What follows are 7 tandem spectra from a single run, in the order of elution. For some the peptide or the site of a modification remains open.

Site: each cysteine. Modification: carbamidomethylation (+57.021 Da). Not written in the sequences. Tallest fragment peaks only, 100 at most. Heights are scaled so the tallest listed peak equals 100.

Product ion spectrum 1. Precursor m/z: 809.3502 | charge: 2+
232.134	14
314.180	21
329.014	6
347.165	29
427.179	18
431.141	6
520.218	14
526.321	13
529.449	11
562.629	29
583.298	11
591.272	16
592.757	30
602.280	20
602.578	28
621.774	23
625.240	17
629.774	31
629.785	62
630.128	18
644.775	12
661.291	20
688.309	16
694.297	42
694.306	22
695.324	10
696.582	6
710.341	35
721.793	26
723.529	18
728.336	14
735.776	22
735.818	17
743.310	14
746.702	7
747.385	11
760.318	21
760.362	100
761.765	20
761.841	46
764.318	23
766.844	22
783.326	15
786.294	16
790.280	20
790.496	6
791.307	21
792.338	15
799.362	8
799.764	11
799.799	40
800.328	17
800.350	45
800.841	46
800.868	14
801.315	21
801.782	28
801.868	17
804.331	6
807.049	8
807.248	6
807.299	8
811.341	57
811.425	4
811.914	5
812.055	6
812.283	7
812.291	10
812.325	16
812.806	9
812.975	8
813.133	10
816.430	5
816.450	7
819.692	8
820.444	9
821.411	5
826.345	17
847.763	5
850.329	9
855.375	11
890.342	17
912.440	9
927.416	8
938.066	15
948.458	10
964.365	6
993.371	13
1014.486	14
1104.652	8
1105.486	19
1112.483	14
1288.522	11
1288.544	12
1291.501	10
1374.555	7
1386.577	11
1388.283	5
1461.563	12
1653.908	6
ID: TEEGPTLSY[Phospho]GRDGR
Est. probability: 90%
Error: +1.6 ppm
Share of listed intensity explained: 25%
From protein: Matrin-3 (MATR3, P43243)
Position in protein: 150-163
Protein's organism: Homo sapiens
Assignments: 347.17 -> y3; 592.76 -> y10-NH3++; 629.79 -> y11++; 694.31 -> y12++; 710.34 -> b7-H2O; 728.34 -> b7; 760.36 -> p-H3PO4++; 786.29 -> y6-NH3; 800.35 -> p-H2O++; 800.84 -> p-NH3++; 890.34 -> y7; 1386.58 -> b12

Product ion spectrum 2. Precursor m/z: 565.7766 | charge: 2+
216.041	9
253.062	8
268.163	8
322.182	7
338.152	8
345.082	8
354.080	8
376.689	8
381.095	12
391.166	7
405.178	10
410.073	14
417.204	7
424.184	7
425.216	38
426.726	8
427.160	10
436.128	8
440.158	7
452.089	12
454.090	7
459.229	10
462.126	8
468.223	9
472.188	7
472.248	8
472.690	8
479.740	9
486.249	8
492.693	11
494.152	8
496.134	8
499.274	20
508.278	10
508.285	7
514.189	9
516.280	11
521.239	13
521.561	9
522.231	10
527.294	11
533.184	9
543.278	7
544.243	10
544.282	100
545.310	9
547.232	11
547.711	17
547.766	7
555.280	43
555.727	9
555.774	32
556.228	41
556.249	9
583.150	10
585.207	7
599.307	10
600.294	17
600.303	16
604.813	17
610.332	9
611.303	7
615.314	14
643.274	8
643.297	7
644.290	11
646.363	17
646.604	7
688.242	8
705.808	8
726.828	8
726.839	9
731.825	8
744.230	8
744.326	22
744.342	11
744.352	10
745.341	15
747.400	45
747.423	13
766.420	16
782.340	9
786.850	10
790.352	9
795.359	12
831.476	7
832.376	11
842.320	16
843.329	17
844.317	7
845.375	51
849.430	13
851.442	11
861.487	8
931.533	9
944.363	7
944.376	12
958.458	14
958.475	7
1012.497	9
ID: TALTTTISS[Phospho]R
Est. probability: 40%
Close rivals: TALTTTIS[Phospho]SR (confidence 35%); TALTTT[Phospho]ISSR (confidence 15%)
The doubt is over which residue is modified.
From protein: Methylthioribose-1-phosphate isomerase (MRI1, Q9BV20)
Position in protein: 351-360
Protein's organism: Homo sapiens
Assignments under the best match: 268.16 -> b3-H2O; 643.27 -> y5; 744.33 -> y6; 747.40 -> y7-H3PO4; 845.38 -> y7; 958.46 -> y8

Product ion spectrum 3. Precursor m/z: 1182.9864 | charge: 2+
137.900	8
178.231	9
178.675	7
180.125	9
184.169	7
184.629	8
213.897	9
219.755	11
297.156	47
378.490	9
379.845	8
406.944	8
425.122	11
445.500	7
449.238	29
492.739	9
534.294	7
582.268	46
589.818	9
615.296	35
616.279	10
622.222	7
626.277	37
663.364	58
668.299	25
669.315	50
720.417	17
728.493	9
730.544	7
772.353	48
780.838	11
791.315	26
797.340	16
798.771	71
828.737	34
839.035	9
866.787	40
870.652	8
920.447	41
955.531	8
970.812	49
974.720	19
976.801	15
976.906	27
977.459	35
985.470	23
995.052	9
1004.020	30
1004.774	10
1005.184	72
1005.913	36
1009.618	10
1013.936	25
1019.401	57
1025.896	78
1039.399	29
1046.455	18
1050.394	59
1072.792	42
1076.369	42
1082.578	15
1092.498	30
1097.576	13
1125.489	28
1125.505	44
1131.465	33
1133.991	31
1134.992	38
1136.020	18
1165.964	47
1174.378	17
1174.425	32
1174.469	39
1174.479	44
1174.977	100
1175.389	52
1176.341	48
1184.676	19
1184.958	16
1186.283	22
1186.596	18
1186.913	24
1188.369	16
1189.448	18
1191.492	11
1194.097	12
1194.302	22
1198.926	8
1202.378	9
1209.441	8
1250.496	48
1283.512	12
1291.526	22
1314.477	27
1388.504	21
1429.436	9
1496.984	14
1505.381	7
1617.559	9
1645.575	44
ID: NSIQNQES[Phospho]YEDGPCTITSNK
Est. probability: 60%
Close rivals: NSIQNQESY[Phospho]EDGPCTITSNK (confidence 30%)
The doubt is over which residue is modified.
From protein: Trafficking protein particle complex subunit 8 (TRAPPC8, Q9Y2L5)
Position in protein: 252-271
Protein's organism: Homo sapiens
Assignments under the best match: 297.16 -> b3-H2O; 449.24 -> y4; 663.36 -> y6; 668.30 -> b6-NH3; 797.34 -> b7-NH3; 920.45 -> y8; 976.91 -> y17-H3PO4++; 977.46 -> y9; 1025.90 -> y17++; 1046.46 -> b9-H3PO4; 1092.50 -> y10; 1133.99 -> p-H3PO4++; 1174.47 -> p-NH3++; 1174.98 -> p-NH3++ iso1; 1388.50 -> b11

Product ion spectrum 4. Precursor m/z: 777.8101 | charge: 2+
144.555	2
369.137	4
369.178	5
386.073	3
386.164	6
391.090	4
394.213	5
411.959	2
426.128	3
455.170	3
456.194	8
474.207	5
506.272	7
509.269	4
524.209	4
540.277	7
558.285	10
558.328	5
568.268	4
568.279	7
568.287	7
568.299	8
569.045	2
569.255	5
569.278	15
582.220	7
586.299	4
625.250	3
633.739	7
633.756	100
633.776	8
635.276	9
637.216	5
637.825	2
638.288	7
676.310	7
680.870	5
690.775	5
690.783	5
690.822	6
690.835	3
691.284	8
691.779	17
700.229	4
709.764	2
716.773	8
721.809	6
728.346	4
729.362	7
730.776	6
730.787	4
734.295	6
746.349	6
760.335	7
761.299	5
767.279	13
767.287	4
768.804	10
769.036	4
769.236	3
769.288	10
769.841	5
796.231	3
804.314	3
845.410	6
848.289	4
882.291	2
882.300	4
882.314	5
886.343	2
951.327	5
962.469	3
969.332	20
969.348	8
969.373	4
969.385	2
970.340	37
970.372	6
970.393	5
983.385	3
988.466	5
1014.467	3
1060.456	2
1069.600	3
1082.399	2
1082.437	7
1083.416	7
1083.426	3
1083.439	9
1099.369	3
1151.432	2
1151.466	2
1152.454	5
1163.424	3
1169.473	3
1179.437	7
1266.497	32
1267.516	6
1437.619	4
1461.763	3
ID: SSNPSISDDSY[Phospho]FR
Est. probability: 99%
Error: +1.4 ppm
Share of listed intensity explained: 36%
From protein: SURP and G-patch domain-containing protein 2 (SUGP2, Q8IX01)
Position in protein: 92-104
Protein's organism: Homo sapiens
Assignments: 369.14 -> b4-NH3; 386.16 -> b4; 568.27 -> b6-H2O; 569.26 -> b6-NH3; 625.25 -> y10-NH3++; 633.76 -> y10++; 690.78 -> y11++; 734.30 -> y12++; 767.28 -> y5; 768.80 -> p-H2O++; 769.29 -> p-NH3++; 882.30 -> y6; 886.34 -> b9-NH3; 951.33 -> y7-H2O; 969.33 -> y7; 1082.44 -> y8; 1083.44 -> y8 iso1; 1151.43 -> y9-H2O; 1169.47 -> y9; 1266.50 -> y10

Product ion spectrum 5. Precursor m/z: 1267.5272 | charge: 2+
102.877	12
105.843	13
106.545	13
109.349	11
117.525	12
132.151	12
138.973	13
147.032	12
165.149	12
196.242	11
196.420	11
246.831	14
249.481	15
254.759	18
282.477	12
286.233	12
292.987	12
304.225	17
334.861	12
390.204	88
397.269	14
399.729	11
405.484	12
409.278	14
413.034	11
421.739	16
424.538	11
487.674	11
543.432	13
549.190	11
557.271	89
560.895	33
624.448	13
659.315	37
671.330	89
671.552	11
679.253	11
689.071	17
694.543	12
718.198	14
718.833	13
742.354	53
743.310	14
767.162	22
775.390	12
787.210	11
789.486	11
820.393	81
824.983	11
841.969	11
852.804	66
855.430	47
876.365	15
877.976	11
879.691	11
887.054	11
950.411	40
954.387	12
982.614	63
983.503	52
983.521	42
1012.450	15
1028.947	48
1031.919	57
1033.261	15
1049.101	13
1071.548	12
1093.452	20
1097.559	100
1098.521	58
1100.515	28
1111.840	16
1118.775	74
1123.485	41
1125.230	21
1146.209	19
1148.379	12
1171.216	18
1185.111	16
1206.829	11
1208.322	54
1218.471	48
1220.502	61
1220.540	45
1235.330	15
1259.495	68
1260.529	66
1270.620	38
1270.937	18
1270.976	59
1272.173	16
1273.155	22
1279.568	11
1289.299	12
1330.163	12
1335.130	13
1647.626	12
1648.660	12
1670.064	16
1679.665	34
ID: WEQINALGADNEY[Phospho]SSQEESQR
Est. probability: 75%
Close rivals: WEQINALGADNEYS[Phospho]SQEESQR (confidence 5%); WEQINALGADNEYSS[Phospho]QEESQR (confidence 5%)
The doubt is over which residue is modified.
From protein: Protein unc-13 homolog B (UNC13B, O14795)
Position in protein: 145-165
Protein's organism: Homo sapiens
Assignments under the best match: 390.20 -> y3; 557.27 -> b4; 742.35 -> b6; 855.43 -> b7; 950.41 -> y8; 983.50 -> b9; 1098.52 -> b10

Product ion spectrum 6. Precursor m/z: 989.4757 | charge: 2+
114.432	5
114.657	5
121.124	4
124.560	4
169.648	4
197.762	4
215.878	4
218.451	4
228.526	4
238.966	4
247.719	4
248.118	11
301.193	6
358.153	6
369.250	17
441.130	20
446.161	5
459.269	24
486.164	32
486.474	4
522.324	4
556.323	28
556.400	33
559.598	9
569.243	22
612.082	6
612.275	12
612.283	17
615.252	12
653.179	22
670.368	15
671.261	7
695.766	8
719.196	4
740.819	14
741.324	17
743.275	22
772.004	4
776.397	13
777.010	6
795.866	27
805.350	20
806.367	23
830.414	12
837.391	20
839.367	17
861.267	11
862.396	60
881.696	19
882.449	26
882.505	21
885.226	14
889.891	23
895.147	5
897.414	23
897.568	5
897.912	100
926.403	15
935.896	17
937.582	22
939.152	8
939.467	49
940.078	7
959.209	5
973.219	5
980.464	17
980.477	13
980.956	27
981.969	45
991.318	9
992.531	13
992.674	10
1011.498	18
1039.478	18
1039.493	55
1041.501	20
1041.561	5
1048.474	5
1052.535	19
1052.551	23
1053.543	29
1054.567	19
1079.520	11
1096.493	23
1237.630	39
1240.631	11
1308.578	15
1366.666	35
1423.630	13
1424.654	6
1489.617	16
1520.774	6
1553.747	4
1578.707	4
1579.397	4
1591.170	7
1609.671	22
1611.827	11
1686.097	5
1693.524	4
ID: ALAIY[Phospho]EGQLGPDNPNVAR
Est. probability: 99%
Error: +0.6 ppm
Share of listed intensity explained: 34%
From protein: Kinesin light chain 4 (KLC4, Q9NSK0)
Position in protein: 363-380
Protein's organism: Homo sapiens
Assignments: 369.25 -> b4; 459.27 -> y4; 486.16 -> internal IY[Phospho]E; 556.32 -> y5; 612.28 -> b5; 670.37 -> y6; 741.32 -> b6; 805.35 -> y14++; 882.45 -> y8; 897.41 -> y16++; 926.40 -> b8; 939.47 -> y9; 980.46 -> p-H2O++; 980.96 -> p-NH3++; 1011.50 -> a9; 1039.49 -> b9; 1052.55 -> y10; 1096.49 -> b10; 1237.63 -> y12; 1308.58 -> b12; 1366.67 -> y13

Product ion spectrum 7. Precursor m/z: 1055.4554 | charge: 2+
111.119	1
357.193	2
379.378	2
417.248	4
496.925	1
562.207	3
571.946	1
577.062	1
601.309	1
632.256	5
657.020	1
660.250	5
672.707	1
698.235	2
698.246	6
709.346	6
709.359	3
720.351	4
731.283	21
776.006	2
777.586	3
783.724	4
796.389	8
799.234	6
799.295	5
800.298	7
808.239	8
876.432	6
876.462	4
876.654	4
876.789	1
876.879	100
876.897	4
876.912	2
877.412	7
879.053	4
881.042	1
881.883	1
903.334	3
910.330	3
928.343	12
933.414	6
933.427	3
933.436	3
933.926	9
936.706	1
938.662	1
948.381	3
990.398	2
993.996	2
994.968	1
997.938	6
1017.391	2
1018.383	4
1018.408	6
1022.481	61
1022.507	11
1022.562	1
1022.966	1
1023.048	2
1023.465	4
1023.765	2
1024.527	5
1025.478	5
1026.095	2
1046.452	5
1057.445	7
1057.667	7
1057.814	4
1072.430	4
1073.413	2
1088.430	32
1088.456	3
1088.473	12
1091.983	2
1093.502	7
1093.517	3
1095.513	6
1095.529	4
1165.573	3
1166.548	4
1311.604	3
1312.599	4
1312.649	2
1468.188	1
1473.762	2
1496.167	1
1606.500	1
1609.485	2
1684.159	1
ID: DELPY[Phospho]TFAAPESYEELR
Est. probability: 99%
Error: -0.8 ppm
Share of listed intensity explained: 53%
From protein: Nucleolar protein 14 (NOP14, P78316)
Position in protein: 420-436
Protein's organism: Homo sapiens
Assignments: 417.25 -> y3; 698.25 -> b5; 709.35 -> y5; 731.28 -> internal PY[Phospho]TFAA; 796.39 -> y6; 799.30 -> b6; 876.88 -> y14++; 928.34 -> b7-H2O; 933.43 -> y15++; 997.94 -> y16++; 1017.39 -> b8; 1022.48 -> y8; 1046.45 -> p-H2O++; 1088.43 -> b9; 1093.52 -> y9; 1311.60 -> y11; 1312.60 -> y11 iso1

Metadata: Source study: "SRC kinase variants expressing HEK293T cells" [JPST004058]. The origin of the sample is Homo sapiens. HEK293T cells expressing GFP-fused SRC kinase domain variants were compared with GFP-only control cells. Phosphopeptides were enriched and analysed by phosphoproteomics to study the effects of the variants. Experimental condition: strain: HEK293T; material: cell lysate; extract: TiO2 phosphopeptide enrichment. Cleavage enzyme: trypsin.